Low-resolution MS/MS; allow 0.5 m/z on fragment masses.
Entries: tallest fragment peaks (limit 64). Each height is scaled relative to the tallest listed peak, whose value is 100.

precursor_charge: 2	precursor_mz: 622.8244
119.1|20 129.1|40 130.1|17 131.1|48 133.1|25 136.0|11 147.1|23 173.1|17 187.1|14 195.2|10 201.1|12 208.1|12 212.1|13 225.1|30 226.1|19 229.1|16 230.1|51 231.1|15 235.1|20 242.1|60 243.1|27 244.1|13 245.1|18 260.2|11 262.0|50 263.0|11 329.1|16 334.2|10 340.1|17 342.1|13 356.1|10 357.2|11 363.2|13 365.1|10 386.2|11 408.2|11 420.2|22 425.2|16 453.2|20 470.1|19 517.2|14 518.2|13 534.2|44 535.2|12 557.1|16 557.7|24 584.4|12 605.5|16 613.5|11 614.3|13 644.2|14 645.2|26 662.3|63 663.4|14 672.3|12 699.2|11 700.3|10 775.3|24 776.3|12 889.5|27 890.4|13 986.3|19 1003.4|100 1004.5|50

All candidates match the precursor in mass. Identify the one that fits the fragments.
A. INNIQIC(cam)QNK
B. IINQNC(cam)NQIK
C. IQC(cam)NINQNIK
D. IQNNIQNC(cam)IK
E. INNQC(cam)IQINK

D fits best.

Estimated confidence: 0.99
Peak labels:
1003.4  y8+
662.3  y5+
242.1  b2+
1004.5  y8+ iso1
534.2  y4+
129.1  y1-H2O+
225.1  b2-NH3+
889.5  y7+
645.2  y5-NH3+
775.3  y6+
147.1  y1+
420.2  y3+
453.2  b4-NH3+
470.1  b4+
517.2  y4-NH3+
663.4  y5+ iso1
890.4  y7+ iso1
535.2  y4+ iso1
776.3  y6+ iso1
260.2  y2+
356.1  b3+